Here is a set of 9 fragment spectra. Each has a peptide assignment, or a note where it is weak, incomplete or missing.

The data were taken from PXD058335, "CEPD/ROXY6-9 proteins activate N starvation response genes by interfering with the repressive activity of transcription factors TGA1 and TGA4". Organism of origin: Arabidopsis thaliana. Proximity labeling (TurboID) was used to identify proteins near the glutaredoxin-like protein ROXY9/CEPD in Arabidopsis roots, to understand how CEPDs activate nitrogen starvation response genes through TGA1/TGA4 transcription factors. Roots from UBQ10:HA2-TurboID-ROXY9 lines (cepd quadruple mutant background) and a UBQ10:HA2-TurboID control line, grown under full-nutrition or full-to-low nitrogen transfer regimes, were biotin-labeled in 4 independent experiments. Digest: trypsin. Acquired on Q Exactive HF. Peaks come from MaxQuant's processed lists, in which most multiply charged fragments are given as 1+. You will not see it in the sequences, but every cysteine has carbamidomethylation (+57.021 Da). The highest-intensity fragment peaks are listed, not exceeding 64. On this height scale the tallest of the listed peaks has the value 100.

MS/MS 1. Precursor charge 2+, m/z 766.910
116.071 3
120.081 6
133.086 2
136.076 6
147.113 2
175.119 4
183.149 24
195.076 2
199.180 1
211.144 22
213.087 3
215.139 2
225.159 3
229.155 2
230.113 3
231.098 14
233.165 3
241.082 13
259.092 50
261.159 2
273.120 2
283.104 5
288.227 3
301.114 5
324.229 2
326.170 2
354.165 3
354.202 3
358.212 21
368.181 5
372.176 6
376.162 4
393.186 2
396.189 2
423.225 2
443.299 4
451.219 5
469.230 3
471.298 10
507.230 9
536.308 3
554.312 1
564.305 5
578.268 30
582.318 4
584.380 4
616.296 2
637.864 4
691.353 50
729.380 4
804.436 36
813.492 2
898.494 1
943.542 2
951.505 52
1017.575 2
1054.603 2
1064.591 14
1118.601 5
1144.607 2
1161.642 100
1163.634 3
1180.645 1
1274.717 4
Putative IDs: {"EELPLFILANW(diox)R": 0.90}
Theoretical neutral mass: 1531.8035 Da
Neutral mass: 1531.805 Da
Residues the ladder does not order: none
Matched peaks:
m/z 1161.642: y9+
m/z 951.505: y7+
m/z 691.353: y5+
m/z 259.092: b2+
m/z 804.436: y6+
m/z 578.268: y4+
m/z 183.149: int(LP-CO)
m/z 211.144: int(LP)
m/z 358.212: int(PLF)
m/z 1064.591: y8+
m/z 231.098: a2+
m/z 241.082: b2-H2O+
m/z 471.298: int(LPLF)
m/z 507.230: y3+
m/z 120.081: imm F
m/z 372.176: b3+
m/z 564.305: b5-H2O+
m/z 451.219: b4-H2O+
m/z 584.380: int(PLFIL)
m/z 175.119: y1+
m/z 729.380: b6+
m/z 376.162: y2-NH3+
m/z 582.318: b5+
m/z 1274.717: y10+
m/z 637.864: y10++
m/z 469.230: b4+
m/z 354.165: b3-H2O+
m/z 233.165: int(LF-CO)
m/z 324.229: int(LPL)
m/z 393.186: y2+
m/z 261.159: int(LF)
m/z 1144.607: y9-NH3+

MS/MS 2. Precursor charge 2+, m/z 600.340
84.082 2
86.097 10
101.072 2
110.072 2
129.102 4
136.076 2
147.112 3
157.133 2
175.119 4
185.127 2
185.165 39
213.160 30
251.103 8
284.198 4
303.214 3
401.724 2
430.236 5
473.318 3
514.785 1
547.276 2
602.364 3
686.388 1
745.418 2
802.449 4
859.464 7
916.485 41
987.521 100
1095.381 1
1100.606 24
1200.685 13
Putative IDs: {"VLAGGGE(me)EAVKR": 0.85, "anything else": 0.15}
Theoretical neutral mass: 1198.6670 Da
Neutral mass: 1198.665 Da
Residues the ladder does not order: A9-V10
Matched peaks:
m/z 987.521: y10+
m/z 916.485: y9+
m/z 185.165: a2+
m/z 213.160: b2+
m/z 1100.606: y11+
m/z 86.097: imm L/I
m/z 859.464: y8+
m/z 430.236: y8++
m/z 175.119: y1+
m/z 284.198: b3+
m/z 802.449: y7+
m/z 473.318: y4+
m/z 602.364: y5+
m/z 303.214: y2+
m/z 84.082: imm K-NH3
m/z 401.724: y7++
m/z 745.418: y6+
m/z 157.133: int(LA-CO)
m/z 185.127: int(LA)

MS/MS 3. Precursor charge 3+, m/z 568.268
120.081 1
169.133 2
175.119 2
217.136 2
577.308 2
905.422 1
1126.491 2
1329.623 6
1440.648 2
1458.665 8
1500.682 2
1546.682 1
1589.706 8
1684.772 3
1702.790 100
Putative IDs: {"LMEQLVYPNPAAYR with a calcium ion in place of two protons (+37.947 Da) (unlocalised)": 0.40, "anything else": 0.60}
Neutral mass: 1701.782 Da
Matched peaks:
m/z 1702.790: precursor+
m/z 1589.706: y13+
m/z 1458.665: y12+
m/z 1440.648: y12-H2O+
m/z 1126.491: b9+
m/z 217.136: a2+
m/z 175.119: y1+
m/z 577.308: y5+

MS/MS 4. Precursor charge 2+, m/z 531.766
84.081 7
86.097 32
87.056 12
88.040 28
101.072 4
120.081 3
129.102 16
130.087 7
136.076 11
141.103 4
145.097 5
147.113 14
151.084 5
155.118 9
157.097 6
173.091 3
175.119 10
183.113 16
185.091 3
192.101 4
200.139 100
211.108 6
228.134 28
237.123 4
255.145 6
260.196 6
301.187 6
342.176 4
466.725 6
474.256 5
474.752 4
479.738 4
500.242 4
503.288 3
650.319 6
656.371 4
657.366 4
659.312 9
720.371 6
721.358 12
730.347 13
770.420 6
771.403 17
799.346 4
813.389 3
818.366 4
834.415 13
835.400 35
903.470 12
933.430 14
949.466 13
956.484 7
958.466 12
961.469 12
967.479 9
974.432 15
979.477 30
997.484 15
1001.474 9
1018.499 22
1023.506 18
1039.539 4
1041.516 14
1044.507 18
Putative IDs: {"NLNAM(ox)N(deam)QLK": 0.55, "NLNAM(ox)NQ(deam)LK": 0.45}
The site of the modification is ambiguous.
Neutral mass: 1061.517 Da
Matched peaks for the first candidate:
m/z 200.139: a2+
m/z 835.400: y7+
m/z 86.097: imm L/I
m/z 228.134: b2+
m/z 771.403: y7-CH4SO+
m/z 129.102: y1-H2O+
m/z 147.113: y1+
m/z 721.358: y6+
m/z 87.056: a1+
m/z 84.081: imm K-NH3
m/z 130.087: y1-NH3+
m/z 260.196: y2+
m/z 650.319: y5+
m/z 211.108: b2-NH3+
m/z 342.176: b3+
m/z 818.366: y7-NH3+
m/z 474.752: y8++
m/z 101.072: imm Q
m/z 503.288: y4+

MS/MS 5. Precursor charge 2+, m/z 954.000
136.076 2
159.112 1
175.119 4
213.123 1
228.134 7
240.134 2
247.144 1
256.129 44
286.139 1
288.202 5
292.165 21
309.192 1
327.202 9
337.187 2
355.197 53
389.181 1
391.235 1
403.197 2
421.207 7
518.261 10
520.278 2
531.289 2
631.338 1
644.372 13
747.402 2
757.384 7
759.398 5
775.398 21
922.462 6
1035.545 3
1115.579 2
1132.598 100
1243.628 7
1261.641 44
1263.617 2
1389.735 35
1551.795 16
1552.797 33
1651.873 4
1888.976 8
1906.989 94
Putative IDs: {"(fo)-NLVYKEPLYDINELR": 0.90}
Theoretical neutral mass: 1905.9836 Da
Neutral mass: 1905.985 Da
Residues the ladder does not order: N1-L2, N12-E13
Matched peaks:
m/z 1132.598: y9+
m/z 1906.989: precursor+
m/z 355.197: b3+
m/z 256.129: b2+
m/z 1261.641: y10+
m/z 1389.735: y11+
m/z 1552.797: y12+
m/z 775.398: b6+
m/z 292.165: int(YK)
m/z 644.372: y5+
m/z 518.261: b4+
m/z 327.202: a3+
m/z 421.207: int(YKE)
m/z 757.384: b6-H2O+
m/z 228.134: a2+
m/z 1243.628: y10-H2O+
m/z 922.462: y7+
m/z 288.202: y2+
m/z 759.398: y6+
m/z 1651.873: y13+
m/z 175.119: y1+
m/z 1035.545: y8+
m/z 747.402: a6+
m/z 531.289: y4+
m/z 136.076: imm Y
m/z 403.197: int(YKE-H2O)
m/z 1263.617: b10+
m/z 1115.579: y9-NH3+
m/z 520.278: int(VYKE)
m/z 337.187: b3-H2O+
m/z 391.235: int(VYK)

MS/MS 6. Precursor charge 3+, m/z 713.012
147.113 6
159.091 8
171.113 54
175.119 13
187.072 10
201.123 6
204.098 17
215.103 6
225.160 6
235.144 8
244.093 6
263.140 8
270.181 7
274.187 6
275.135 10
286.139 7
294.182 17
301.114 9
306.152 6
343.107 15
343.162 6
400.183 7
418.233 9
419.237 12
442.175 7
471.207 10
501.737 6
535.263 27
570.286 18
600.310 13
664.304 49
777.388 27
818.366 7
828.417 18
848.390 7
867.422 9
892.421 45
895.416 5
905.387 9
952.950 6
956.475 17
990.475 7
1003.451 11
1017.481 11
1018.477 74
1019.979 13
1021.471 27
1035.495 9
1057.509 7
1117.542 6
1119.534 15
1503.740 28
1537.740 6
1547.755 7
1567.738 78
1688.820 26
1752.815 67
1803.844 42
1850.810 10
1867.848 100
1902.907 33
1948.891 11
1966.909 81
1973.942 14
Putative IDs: {"VAVDGQPESIVQDIENM(ox)VR with a sodium ion in place of a proton (+21.982 Da) (unlocalised)": 0.90}
Neutral mass: 2136.014 Da
Matched peaks:
m/z 1867.848: y16+
m/z 1966.909: y17+
m/z 1567.738: y13+
m/z 1018.477: b10+
m/z 1752.815: y15+
m/z 171.113: b2+
m/z 664.304: y5+
m/z 892.421: y7+
m/z 1803.844: y16-CH4SO+
m/z 1902.907: y17-CH4SO+
m/z 1503.740: y13-CH4SO+
m/z 535.263: y4+
m/z 777.388: y6+
m/z 1688.820: y15-CH4SO+
m/z 828.417: y7-CH4SO+
m/z 570.286: b6+
m/z 956.475: y8-CH4SO+
m/z 1119.534: y9+
m/z 1973.942: y18-CH4SO+
m/z 600.310: y5-CH4SO+
m/z 175.119: y1+
m/z 1003.451: y8-NH3+
m/z 1948.891: y17-H2O+
m/z 1850.810: y16-NH3+
m/z 905.387: b9+
m/z 301.114: int(DGQ)
m/z 270.181: b3+
m/z 848.390: y14++
m/z 400.183: int(VDGQ)
m/z 818.366: b8+
m/z 286.139: int(AVD)
m/z 1117.542: b11+
m/z 501.737: y8-H2O++
m/z 343.162: int(VQD)
m/z 244.093: int(QD)
m/z 274.187: y2+
m/z 215.103: int(VD)
m/z 201.123: int(SI)

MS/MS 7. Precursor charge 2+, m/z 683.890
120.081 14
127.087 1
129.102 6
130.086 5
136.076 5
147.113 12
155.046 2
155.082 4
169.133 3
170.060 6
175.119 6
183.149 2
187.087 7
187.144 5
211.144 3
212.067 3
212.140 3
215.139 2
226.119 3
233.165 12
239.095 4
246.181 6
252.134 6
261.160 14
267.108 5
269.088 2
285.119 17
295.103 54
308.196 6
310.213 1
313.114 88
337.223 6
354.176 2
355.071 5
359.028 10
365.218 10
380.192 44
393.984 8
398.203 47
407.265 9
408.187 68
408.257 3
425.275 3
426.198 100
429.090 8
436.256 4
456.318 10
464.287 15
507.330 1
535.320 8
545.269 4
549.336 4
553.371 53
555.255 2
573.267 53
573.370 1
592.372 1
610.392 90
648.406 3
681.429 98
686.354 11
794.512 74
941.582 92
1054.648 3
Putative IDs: {"GN(-nh3)GTIFLAGPPLVK": 0.70, "anything else": 0.30}
Neutral mass: 1365.765 Da
Matched peaks:
m/z 426.198: b5+
m/z 681.429: y7+
m/z 941.582: y9+
m/z 610.392: y6+
m/z 313.114: b4+
m/z 794.512: y8+
m/z 408.187: b5-H2O+
m/z 295.103: b4-H2O+
m/z 553.371: y5+
m/z 573.267: b6+
m/z 398.203: a5+
m/z 285.119: a4+
m/z 120.081: imm F
m/z 261.160: int(IF)
m/z 147.113: y1+
m/z 233.165: int(IF-CO)
m/z 686.354: b7+
m/z 365.218: int(GPPL)
m/z 456.318: y4+
m/z 407.265: int(PPLV)
m/z 252.134: int(GPP)
m/z 308.196: int(PPL)
m/z 129.102: y1-H2O+
m/z 246.181: y2+
m/z 187.144: int(TI-CO)
m/z 130.086: y1-NH3+
m/z 545.269: a6+
m/z 155.082: int(GP)
m/z 212.067: b3+
m/z 211.144: int(PL)
m/z 226.119: int(AGP)
m/z 555.255: b6-H2O+
m/z 155.046: b2+
m/z 183.149: int(PL-CO)
m/z 215.139: int(TI)
m/z 310.213: int(PLV)
m/z 127.087: int(GP-CO)

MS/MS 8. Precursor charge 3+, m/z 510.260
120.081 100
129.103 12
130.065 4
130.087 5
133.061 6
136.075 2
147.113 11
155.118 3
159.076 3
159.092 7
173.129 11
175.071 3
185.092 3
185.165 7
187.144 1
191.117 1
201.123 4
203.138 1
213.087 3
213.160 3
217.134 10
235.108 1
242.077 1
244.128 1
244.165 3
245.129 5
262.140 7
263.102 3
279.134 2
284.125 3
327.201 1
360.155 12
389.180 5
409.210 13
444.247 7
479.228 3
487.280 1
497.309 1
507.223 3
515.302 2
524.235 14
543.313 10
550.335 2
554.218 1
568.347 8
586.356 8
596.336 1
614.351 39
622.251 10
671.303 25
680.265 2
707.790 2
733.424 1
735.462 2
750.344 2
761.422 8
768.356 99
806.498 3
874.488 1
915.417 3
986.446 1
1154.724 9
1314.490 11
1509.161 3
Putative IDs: {"(fo)-KTSVVAFPFDFDK": 0.35, "KTS(fo)VVAFPFDFDK": 0.30, "KT(fo)SVVAFPFDFDK": 0.20}
The site of the modification is ambiguous.
Neutral mass: 1527.758 Da
Matched peaks for the first candidate:
m/z 120.081: imm F
m/z 768.356: y6+
m/z 614.351: b6+
m/z 671.303: y5+
m/z 524.235: y4+
m/z 409.210: y3+
m/z 129.103: a1+
m/z 360.155: int(PFD)
m/z 147.113: y1+
m/z 622.251: int(PFDFD)
m/z 543.313: b5+
m/z 217.134: int(FP-CO)
m/z 761.422: b7+
m/z 586.356: a6+
m/z 262.140: y2+
m/z 444.247: b4+
m/z 130.087: y1-NH3+
m/z 245.129: int(FP)
m/z 263.102: int(FD)
m/z 507.223: int(FPFD)
m/z 915.417: y7+
m/z 750.344: y6-H2O+
m/z 596.336: b6-H2O+
m/z 244.128: y2-H2O+
m/z 733.424: a7+
m/z 235.108: int(FD-CO)

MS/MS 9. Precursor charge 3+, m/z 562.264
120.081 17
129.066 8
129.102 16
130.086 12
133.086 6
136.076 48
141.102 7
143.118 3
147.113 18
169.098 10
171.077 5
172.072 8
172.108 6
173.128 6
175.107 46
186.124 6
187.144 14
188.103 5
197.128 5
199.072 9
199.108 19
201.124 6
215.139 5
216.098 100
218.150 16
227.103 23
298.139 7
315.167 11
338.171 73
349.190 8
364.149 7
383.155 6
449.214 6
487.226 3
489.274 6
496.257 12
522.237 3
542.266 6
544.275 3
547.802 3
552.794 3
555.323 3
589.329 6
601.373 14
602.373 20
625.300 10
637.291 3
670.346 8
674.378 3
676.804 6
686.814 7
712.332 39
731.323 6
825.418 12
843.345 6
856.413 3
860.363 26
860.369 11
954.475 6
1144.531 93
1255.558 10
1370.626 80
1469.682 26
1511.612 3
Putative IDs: no confident match
Neutral mass: 1683.770 Da